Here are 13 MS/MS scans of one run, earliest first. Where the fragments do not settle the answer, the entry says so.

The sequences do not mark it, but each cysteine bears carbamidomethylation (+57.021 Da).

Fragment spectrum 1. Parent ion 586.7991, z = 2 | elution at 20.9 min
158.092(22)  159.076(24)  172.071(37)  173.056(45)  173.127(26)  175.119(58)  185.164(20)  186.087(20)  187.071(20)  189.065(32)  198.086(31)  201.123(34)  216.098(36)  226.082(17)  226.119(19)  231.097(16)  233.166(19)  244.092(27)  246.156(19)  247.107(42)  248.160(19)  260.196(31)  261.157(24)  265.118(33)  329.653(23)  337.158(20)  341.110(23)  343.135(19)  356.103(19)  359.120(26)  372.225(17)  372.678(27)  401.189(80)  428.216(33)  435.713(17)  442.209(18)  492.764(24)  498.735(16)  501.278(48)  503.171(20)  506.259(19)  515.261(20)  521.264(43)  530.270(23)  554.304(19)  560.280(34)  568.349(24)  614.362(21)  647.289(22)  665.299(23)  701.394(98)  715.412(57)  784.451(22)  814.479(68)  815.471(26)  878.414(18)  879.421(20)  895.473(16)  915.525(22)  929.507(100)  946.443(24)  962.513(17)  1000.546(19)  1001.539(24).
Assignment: GN[+0.9840]ADINNNVLK
Match probability: 98%
Monoisotopic mass: 1171.5833 Da
Observed mass: 1171.584 Da
Identified fragments: b2+ (173.056), a3+ (216.098), b3-H2O+ (226.082), b3+ (244.092), y2+ (260.196), b4-H2O+ (341.110), int(NNN) (343.135), b4+ (359.120), y6+ (701.394), y7+ (814.479), y8+ (929.507), y9+ (1000.546)

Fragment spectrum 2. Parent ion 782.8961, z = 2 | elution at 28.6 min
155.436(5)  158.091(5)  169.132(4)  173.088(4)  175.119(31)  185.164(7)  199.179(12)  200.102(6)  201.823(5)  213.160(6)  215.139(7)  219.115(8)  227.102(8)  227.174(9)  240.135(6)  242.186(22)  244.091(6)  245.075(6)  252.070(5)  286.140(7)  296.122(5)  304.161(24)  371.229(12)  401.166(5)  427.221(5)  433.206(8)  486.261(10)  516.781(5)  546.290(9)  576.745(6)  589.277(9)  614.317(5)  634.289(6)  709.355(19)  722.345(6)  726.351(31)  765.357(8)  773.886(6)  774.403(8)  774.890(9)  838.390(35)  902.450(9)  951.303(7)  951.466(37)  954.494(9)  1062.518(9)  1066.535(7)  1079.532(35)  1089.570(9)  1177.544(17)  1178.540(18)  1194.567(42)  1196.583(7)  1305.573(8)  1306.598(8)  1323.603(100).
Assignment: LKEDQLEYLEER
Match probability: 99%
Monoisotopic mass: 1563.7781 Da
Observed mass: 1563.778 Da
Cleavage: one end was not made by the enzyme
Identified fragments: y1-NH3+ (158.091), y1+ (175.119), b2+ (242.186), int(DQ) (244.091), int(ED) (245.075), y2+ (304.161), b3+ (371.229), y3+ (433.206), b4+ (486.261), y4+ (546.290), y9-NH3++ (589.277), b5+ (614.317), y5+ (709.355), y11++ (726.351), p-H2O++ (773.886), y6+ (838.390), y7+ (951.466), y8-NH3+ (1062.518), y8+ (1079.532), y9-NH3+ (1177.544), y9-NH3+ M+1 (1178.540), y9+ (1194.567), y10-H2O+ (1305.573), y10-NH3+ (1306.598), y10+ (1323.603)

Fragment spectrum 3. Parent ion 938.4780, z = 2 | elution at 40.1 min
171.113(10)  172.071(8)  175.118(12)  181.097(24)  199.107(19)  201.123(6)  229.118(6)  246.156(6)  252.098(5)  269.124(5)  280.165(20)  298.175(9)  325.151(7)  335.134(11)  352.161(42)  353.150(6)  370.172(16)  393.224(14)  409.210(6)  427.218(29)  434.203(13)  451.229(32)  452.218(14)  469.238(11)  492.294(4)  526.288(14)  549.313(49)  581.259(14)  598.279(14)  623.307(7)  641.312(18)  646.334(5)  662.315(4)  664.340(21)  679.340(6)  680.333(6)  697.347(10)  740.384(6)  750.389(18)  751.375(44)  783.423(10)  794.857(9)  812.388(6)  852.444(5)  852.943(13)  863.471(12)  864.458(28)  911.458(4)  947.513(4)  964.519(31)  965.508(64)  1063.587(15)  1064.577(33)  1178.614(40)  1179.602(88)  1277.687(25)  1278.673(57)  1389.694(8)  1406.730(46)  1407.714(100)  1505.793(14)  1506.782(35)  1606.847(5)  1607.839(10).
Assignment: GNPTVEVDVTLSN[+0.9840]GVFAR
Match probability: 99%
Monoisotopic mass: 1874.9374 Da
Observed mass: 1874.941 Da
Identified fragments: int(PT-CO) (171.113), b2+ (172.071), y1+ (175.118), int(PT-H2O) (181.097), int(PT) (199.107), int(TV) (201.123), int(VE) (229.118), y2+ (246.156), b3-NH3+ (252.098), b3+ (269.124), int(PTV-H2O) (280.165), int(PTV) (298.175), b4-H2O+ (352.161), b4-NH3+ (353.150), b4+ (370.172), y3+ (393.224), int(PTVE) (427.218), b5-H2O+ (451.229), b5-NH3+ (452.218), b5+ (469.238), y4+ (492.294), int(PTVEV) (526.288), y5+ (549.313), b6-NH3+ (581.259), b6+ (598.279), int(PTVEVD) (641.312), y6+ (664.340), b7-H2O+ (679.340), b7-NH3+ (680.333), b7+ (697.347), y7+ (751.375), b8+ (812.388), y16++ (852.943), y8+ (864.458), b9+ (911.458), y9+ (965.508), y10+ (1064.577), y11+ (1179.602), y12+ (1278.673), y13-H2O+ (1389.694), y13+ (1407.714), y14+ (1506.782), y15+ (1607.839)

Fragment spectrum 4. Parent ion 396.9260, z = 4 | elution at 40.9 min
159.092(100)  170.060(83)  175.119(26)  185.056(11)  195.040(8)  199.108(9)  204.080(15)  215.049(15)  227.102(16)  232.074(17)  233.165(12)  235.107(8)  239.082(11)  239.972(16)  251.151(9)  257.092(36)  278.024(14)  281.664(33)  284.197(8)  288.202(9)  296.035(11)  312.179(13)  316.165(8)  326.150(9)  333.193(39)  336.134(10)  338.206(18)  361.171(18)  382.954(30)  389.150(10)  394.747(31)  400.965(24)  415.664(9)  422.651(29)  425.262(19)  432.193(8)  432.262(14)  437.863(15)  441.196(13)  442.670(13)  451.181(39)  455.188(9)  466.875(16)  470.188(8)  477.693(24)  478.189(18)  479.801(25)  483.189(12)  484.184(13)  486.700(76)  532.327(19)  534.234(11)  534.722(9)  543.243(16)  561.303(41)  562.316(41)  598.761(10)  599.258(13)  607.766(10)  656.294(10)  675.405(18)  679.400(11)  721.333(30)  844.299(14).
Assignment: not identified
Observed mass: 1583.675 Da

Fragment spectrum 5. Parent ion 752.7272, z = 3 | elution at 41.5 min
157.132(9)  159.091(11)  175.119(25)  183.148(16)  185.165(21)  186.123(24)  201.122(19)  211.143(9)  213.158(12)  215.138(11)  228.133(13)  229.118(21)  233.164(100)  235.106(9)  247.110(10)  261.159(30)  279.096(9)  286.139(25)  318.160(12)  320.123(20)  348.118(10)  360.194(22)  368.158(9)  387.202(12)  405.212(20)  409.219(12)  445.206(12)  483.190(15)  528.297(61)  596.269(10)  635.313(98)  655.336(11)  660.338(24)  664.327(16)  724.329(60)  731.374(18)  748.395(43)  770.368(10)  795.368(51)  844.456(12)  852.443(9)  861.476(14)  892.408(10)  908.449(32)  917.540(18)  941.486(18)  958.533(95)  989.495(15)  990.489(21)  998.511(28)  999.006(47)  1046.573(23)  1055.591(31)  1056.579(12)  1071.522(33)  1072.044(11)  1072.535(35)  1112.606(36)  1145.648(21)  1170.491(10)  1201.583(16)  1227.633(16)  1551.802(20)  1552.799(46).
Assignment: IFNGSGKPIDN[+0.9840]GPPILPEAYR
Match probability: 98%
Monoisotopic mass: 2255.1586 Da
Observed mass: 2255.160 Da
Identified fragments: y1+ (175.119), int(PI-CO) (183.148), int(GK) (186.123), int(ID-CO) (201.122), int(PI) (211.143), int(ID) (229.118), a2+ (233.164), int(AY) (235.106), b2+ (261.159), y5++ (318.160), y3+ (409.219), y9++ (528.297), y5+ (635.313), y6-NH3+ (731.374), y6+ (748.395), y7-NH3+ (844.456), y7+ (861.476), y18++ (941.486), y8+ (958.533), y19-H2O++ (989.495), y19++ (998.511), y19++ M+1 (999.006), y9+ (1055.591), y20++ (1072.044), y10+ (1112.606), b12+ (1201.583), y11+ (1227.633), y14+ (1552.799)

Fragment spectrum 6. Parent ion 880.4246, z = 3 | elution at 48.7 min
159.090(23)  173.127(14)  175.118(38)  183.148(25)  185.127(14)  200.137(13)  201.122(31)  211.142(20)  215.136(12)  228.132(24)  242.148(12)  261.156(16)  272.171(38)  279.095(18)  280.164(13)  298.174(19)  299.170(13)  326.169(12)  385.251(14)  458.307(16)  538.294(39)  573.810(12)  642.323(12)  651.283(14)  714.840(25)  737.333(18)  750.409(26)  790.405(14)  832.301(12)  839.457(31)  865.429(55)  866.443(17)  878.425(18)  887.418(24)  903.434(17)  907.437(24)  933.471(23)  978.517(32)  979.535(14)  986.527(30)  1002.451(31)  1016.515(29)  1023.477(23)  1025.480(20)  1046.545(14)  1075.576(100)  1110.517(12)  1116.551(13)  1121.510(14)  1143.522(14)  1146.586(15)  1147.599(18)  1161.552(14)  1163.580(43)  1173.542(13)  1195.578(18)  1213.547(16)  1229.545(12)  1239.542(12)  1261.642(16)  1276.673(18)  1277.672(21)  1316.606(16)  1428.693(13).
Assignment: TSGGPFISTSYDYDAPLDEYGLIR picked at isotope +2
Match probability: 90%
Monoisotopic mass: 2636.2282 Da
Observed mass: 2638.252 Da (M+2 peak)
Identified fragments: y1+ (175.118), int(PLD) (326.169), y4+ (458.307), y9++ (538.294), y10++ (573.810), b7-H2O+ (642.323), y6+ (750.409), y7+ (865.429), y8+ (978.517), y9+ (1075.576), y19-H2O++ (1110.517), b12+ (1213.547), y11+ (1261.642)
Probable second peptide in the scan: DHPGMIQVFLGQSGGLDSDGNELPR [z=3] - y2+ (272.171), y8+ (887.418), y9+ (1002.451), b9+ (1025.480), y13+ (1316.606)

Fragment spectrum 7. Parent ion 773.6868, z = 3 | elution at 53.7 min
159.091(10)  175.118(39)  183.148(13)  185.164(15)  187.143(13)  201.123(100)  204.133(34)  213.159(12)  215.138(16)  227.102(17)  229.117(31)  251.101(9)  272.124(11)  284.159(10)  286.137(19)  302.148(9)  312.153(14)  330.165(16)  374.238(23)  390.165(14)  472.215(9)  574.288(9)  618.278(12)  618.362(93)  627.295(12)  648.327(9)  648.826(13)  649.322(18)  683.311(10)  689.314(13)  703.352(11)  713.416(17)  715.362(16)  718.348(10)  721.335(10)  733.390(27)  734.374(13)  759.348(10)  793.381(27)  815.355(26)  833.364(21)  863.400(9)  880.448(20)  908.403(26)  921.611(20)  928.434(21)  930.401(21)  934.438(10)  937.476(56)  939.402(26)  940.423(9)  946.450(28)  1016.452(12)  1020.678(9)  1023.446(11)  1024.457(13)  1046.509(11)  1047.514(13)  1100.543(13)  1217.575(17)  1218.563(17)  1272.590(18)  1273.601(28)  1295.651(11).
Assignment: DITLGFVDLLRDDFVEQDR, carrying an iron(III) ion in place of three protons (+52.911 Da) at an undetermined site
Match probability: 40%
Close rivals: anything else (60%)
Observed mass: 2318.039 Da
Identified fragments: y1+ (175.118), a2+ (201.123), b2+ (229.117), b3-H2O+ (312.153), b3+ (330.165), y11++ (703.352), y6+ (793.381), y7+ (908.403), y15-NH3++ (930.401), y8+ (1023.446), y8+ M+1 (1024.457)

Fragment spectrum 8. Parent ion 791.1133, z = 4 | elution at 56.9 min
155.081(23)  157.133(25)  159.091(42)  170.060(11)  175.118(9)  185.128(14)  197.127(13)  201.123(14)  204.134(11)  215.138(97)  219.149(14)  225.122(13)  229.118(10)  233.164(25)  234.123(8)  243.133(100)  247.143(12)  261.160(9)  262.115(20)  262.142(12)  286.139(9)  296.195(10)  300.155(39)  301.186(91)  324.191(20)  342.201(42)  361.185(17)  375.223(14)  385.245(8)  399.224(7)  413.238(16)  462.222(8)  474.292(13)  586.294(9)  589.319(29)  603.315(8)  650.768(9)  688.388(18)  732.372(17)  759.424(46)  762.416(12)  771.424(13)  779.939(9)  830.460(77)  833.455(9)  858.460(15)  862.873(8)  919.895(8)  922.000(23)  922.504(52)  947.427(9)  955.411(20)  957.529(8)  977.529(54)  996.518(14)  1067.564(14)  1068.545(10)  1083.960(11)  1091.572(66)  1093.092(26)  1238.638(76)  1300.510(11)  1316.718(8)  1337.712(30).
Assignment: GPLENLADHLADPVNNNAWAYATNFVPGK and an iron(III) ion in place of three protons (+52.911 Da), position not fixed by the fragments
Match probability: 40%
Close rivals: anything else (60%)
Observed mass: 3160.424 Da
Identified fragments: b2+ (155.081), imm. W (159.091), y2+ (204.134), y3+ (301.186), y7+ (762.416), y8+ (833.455), y9+ (996.518), y10+ (1067.564)

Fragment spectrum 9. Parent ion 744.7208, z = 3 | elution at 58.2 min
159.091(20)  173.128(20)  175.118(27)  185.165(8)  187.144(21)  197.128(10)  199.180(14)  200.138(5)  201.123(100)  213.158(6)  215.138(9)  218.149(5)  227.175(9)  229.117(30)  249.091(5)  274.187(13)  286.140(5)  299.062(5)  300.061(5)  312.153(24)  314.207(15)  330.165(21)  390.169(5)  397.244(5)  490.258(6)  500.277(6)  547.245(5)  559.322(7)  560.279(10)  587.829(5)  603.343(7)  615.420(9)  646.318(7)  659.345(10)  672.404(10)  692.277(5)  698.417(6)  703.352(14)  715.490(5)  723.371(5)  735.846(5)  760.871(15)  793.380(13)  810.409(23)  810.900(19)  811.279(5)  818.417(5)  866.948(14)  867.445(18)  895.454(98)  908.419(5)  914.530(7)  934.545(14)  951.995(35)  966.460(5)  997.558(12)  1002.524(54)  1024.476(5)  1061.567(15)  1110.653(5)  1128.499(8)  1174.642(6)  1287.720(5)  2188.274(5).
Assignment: DITLGLVDLLRDDFVEQDR
Match probability: 75%
Close rivals: anything else (25%)
Observed mass: 2231.141 Da
Identified fragments: y1+ (175.118), int(LV-CO) (185.165), int(IT-CO) (187.144), int(IT-H2O) (197.128), int(LL-CO) (199.180), a2+ (201.123), int(LV) (213.158), int(IT) (215.138), int(LL) (227.175), b2+ (229.117), b3-H2O+ (312.153), b3+ (330.165), b5+ (500.277), y4+ (547.245), y5+ (646.318), y11++ (703.352), y12++ (760.871), y6+ (793.380), y13++ (810.409), y14++ (866.948), y14++ M+1 (867.445), y15++ (895.454), y7+ (908.419), y16++ (951.995), y17++ (1002.524)

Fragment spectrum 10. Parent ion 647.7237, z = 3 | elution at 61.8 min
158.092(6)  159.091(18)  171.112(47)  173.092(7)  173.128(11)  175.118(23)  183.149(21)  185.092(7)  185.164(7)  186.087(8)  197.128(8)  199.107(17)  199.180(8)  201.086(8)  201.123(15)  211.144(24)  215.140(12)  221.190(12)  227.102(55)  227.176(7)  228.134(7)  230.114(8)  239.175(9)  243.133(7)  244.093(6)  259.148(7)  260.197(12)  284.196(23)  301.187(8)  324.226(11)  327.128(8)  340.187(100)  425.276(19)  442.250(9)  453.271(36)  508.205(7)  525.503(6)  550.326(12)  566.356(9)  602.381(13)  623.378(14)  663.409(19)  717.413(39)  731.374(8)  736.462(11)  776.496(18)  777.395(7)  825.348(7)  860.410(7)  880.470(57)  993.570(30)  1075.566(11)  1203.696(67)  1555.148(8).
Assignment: GLLPELLPLLYDQTIIK picked at isotope +2
Match probability: 99%
Monoisotopic mass: 1938.1442 Da
Observed mass: 1940.149 Da (M+2 peak)
Identified fragments: b2+ (171.112), y2+ (260.197), b3+ (284.196), int(LLP) (324.226), int(LPE) (340.187), int(LLPE) (453.271), int(YDQT) (508.205), int(PELLP) (550.326), y5+ (602.381), b6+ (623.378), int(PELLPL) (663.409), y6+ (717.413), b7+ (736.462), y7+ (880.470), y8+ (993.570), y10+ (1203.696)

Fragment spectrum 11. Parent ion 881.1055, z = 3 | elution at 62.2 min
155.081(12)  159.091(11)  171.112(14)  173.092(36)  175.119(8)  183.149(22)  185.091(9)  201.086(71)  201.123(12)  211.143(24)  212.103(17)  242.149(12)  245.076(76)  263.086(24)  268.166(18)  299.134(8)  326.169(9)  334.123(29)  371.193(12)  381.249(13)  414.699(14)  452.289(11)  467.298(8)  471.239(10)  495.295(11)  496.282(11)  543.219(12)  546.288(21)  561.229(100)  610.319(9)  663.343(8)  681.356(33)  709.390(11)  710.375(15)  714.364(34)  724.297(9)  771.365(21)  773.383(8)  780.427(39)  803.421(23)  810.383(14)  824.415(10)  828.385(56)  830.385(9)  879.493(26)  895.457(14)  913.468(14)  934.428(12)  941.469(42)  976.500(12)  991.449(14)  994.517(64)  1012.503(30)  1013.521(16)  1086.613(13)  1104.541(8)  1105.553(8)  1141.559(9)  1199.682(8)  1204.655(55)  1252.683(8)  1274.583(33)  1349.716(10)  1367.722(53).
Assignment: VAGGPLGEVVDPLYPGGSFDPLGLAED
Match probability: 90%
Monoisotopic mass: 2640.2959 Da
Observed mass: 2640.295 Da
Cleavage: one end was not made by the enzyme
Identified fragments: b2+ (171.112), int(GGP) (212.103), int(GLA) (242.149), y2-H2O+ (245.076), y2+ (263.086), int(GPL) (268.166), int(PGGS) (299.134), int(DPL) (326.169), y3+ (334.123), int(GLAE) (371.193), int(PLGL) (381.249), a6+ (467.298), b6+ (495.295), int(PGGSFD) (561.229), b8-H2O+ (663.343), b8+ (681.356), y7+ (714.364), b9+ (780.427), b10+ (879.493), b11-H2O+ (976.500), b11+ (994.517), b13+ (1204.655), y13+ (1274.583), b14-H2O+ (1349.716), b14+ (1367.722)

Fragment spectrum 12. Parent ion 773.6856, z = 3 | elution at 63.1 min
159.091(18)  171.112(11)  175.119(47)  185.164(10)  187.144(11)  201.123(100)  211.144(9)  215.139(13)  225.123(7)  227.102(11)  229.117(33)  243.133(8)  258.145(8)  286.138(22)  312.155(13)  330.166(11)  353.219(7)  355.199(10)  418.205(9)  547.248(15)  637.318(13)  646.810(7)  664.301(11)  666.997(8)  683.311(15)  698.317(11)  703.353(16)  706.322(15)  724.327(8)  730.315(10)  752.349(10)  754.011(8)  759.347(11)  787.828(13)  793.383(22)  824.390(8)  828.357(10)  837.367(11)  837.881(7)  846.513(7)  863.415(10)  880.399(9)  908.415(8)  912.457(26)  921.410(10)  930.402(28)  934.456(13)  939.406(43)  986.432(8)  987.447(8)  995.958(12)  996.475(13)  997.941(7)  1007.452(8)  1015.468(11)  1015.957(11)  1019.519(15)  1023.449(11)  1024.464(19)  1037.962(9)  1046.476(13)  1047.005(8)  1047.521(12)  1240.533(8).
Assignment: DITLGFVDLLRDDFVEQDR, carrying an iron(III) ion in place of three protons (+52.911 Da) at an undetermined site
Match probability: 90%
Observed mass: 2318.035 Da
Identified fragments: y1+ (175.119), y3+ (418.205), y4+ (547.248), y10++ (646.810), y11++ (703.353), b12++ (706.322), y12-NH3++ (752.349), y6+ (793.383), b14-H2O++ (828.357), b14++ (837.367), y7+ (908.415), y15++ (912.457), b17++ (1015.468), y17++ (1019.519), y8+ (1023.449)

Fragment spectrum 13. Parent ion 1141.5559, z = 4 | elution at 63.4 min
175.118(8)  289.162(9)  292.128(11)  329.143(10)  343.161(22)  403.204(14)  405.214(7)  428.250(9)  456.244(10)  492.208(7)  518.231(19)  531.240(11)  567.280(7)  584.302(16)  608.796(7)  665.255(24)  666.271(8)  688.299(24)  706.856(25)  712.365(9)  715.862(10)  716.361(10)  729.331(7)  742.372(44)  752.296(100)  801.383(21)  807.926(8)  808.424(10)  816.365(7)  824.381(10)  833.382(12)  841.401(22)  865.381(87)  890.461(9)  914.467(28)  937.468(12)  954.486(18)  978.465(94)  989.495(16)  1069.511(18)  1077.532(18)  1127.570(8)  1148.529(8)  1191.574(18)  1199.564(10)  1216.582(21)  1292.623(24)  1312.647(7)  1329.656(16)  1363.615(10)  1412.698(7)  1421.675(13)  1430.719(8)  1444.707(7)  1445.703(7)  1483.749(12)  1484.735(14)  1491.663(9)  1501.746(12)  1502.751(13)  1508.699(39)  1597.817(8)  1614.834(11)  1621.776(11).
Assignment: VDSLTDEIKFFKCLYEGEITQIQSHISDTSIVLSM[+15.9949]DNNR picked at isotope +1
Match probability: 50%
Close rivals: anything else (50%)
Observed mass: 4562.194 Da (M+1 peak)
Identified fragments: y1+ (175.118), y2+ (289.162), y3+ (403.204), y4+ (518.231), y6-CH4SO+ (688.299), y6+ (752.296), y7-CH4SO+ (801.383), y7+ (865.381), y9+ (1077.532), y12-NH3+ (1363.615)

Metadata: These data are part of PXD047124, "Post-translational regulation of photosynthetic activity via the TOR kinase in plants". The sample under study is from Nicotiana benthamiana. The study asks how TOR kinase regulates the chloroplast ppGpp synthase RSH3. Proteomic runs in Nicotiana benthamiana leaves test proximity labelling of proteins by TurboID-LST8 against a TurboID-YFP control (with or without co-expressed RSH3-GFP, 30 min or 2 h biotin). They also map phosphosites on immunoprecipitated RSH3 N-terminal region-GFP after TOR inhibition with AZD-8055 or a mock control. Cleaved with trypsin. Run on Q Exactive, fragmented with HCD.